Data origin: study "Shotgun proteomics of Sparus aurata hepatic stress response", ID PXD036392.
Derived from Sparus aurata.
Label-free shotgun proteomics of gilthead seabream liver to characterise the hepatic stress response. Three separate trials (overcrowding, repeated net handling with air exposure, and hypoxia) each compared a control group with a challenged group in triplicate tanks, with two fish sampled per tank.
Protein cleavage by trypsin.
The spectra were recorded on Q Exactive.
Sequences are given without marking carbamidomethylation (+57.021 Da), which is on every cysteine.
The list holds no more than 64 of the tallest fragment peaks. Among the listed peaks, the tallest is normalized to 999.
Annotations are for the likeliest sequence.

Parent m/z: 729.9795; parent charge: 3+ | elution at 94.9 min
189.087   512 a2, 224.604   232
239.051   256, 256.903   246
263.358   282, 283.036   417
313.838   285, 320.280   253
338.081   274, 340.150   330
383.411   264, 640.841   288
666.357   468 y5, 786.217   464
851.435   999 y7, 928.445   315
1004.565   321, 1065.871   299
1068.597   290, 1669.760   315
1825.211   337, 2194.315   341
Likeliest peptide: SEEGEFWDNNEGQNYTLR - possible
Measured neutral mass: 2186.917 Da